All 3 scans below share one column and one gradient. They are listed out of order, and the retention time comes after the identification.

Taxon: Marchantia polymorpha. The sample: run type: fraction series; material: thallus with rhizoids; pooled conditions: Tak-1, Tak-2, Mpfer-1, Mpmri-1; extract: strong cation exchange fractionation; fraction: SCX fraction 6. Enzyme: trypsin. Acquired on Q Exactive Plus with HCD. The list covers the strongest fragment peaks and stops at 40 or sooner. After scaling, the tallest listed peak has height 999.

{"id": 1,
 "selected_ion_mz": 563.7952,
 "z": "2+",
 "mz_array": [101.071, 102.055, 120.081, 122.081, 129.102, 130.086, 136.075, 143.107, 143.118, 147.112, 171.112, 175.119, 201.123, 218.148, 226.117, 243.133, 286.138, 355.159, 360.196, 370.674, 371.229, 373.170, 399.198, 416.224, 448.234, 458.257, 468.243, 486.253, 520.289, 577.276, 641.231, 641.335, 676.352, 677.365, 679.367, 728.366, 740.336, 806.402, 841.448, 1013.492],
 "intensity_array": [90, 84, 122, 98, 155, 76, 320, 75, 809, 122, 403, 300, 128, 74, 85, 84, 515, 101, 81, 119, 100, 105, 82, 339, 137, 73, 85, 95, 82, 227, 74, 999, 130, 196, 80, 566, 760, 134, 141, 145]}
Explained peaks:
175.12 → y_1 +R
416.22 → y_4 +PGS
641.34 → y_6 +PQ
728.37 → y_7 +S
841.45 → y_8 +L
1013.49 → y_10 +GN[+0.9840]
171.11 → b_2 +LG
286.14 → b_3 +N[+0.9840]
486.25 → b_5 +LS
399.20 → y_4-17
468.24 → b_5-18
143.12 → a_2
458.26 → a_5
201.12 → internal LS
226.12 → internal PQ
373.17 → internal GN[+0.9840]LS
101.07 → Imm-Q
Match: LGN[+0.9840]LSPQPGSR
Probability: 99%
Lower-ranked matches: none
Retention time: 37.4 min

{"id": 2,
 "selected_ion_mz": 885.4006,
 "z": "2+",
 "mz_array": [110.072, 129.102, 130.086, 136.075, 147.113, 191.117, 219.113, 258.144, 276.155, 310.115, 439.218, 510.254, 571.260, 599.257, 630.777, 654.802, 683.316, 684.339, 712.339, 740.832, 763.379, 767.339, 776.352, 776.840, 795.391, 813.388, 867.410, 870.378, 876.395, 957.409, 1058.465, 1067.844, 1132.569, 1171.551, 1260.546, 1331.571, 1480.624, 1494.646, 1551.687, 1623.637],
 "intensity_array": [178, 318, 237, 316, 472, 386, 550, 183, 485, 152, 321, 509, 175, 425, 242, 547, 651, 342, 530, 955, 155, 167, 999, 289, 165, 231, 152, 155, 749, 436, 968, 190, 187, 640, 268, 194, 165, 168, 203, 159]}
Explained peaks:
147.11 → y_1 +K
276.16 → y_2 +E
439.22 → y_3 +Y
510.25 → y_4 +A
870.38 → y_8
957.41 → y_9 +S
1058.47 → y_10 +T
1171.55 → y_11 +L
654.80 → y_12(2+) +H
683.32 → y_13(2+) +G
740.83 → y_14(2+) +N[+0.9840]
1551.69 → y_15 +A
776.35 → y_15(2+)
219.11 → b_2 +AF
599.26 → b_6
712.34 → b_7 +L
813.39 → b_8 +T
1260.55 → b_13
630.78 → b_13(2+)
1331.57 → b_14 +A
1494.65 → b_15 +Y
129.10 → y_1-18
130.09 → y_1-17
258.14 → y_2-18
767.34 → y_15-18(2+)
191.12 → a_2
571.26 → a_6
876.40 → parent-18(2+)
310.12 → internal N[+0.9840]GH
110.07 → Imm-H
136.08 → Imm-Y
Match: AFAN[+0.9840]GHLTSSASDAYEK
Probability: 99%
Lower-ranked matches: none
Retention time: 51.3 min

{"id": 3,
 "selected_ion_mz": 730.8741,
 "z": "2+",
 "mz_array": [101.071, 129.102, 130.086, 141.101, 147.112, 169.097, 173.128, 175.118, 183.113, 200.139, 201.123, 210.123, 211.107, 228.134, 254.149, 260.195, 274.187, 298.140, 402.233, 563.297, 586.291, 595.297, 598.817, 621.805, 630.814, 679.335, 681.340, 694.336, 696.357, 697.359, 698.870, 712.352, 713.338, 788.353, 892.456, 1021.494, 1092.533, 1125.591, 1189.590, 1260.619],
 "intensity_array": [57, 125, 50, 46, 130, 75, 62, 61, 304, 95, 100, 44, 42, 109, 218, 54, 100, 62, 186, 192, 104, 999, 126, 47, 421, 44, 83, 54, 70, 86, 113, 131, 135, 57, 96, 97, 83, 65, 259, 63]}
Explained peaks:
147.11 → y_1 +K
402.23 → y_4 +PSA
892.46 → y_8
1021.49 → y_9 +E
1092.53 → y_10 +A
1189.59 → y_11 +P
595.30 → y_11(2+)
1260.62 → y_12 +A
630.81 → y_12(2+)
681.34 → y_13(2+) +T
201.12 → b_2 +VT
129.10 → y_1-18
130.09 → y_1-17
200.14 → y_2-18
1125.59 → y_11-64
563.30 → y_11-64(2+)
586.29 → y_11-18(2+)
598.82 → y_12-64(2+)
621.81 → y_12-18(2+)
183.11 → b_2-18
254.15 → b_3-18
173.13 → a_2
698.87 → parent-64(2+)
141.10 → internal AP-28
169.10 → internal AP
298.14 → internal PAE
Match: VTAPAETM[+15.9949]NKPSAK
Probability: 99%
Lower-ranked matches: none
Retention time: 18.9 min